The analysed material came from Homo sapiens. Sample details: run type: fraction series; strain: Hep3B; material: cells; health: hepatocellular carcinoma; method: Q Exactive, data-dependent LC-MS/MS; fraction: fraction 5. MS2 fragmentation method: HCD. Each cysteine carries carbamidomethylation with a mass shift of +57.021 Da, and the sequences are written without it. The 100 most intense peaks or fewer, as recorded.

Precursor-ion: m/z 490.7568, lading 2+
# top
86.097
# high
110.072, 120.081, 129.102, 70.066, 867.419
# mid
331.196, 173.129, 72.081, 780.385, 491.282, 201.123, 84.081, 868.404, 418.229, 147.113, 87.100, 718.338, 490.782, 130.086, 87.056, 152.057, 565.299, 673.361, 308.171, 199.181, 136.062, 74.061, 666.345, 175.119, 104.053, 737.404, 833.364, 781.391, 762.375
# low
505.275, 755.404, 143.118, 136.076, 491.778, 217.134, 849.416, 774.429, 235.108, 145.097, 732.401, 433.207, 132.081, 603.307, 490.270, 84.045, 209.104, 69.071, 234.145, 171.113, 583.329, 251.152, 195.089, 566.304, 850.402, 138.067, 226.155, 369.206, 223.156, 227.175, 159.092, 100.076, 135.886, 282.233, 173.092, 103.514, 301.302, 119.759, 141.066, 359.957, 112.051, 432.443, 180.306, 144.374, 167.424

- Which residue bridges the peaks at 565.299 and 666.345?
  Subtraction gives 101.046, which matches the residue mass of threonine (T) (101.048).

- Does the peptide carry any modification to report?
  No modifications to list.

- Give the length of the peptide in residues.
  It has 9 residues.

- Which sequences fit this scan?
  ISNTFSPSK (near certain)

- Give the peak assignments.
  70.066	Imm-P
74.061	Imm-T
84.081	Imm-K-NH3
86.097	Imm-L/I
87.056	Imm-N
87.100	Imm-L/I isotope
120.081	Imm-F
129.102	y1-H2O
130.086	y1-NH3
147.113	y1
173.129	a2
201.123	b2
234.145	y2
235.108	int FS
331.196	y3
418.229	y4
433.207	int TFSP
565.299	y5
566.304	y5 isotope
666.345	y6
762.375	y7-H2O
780.385	y7
781.391	y7 isotope
849.416	y8-H2O
850.402	y8-NH3
867.419	y8

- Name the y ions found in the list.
  y1, y2, y3, y4, y5, y6, y7 and y8.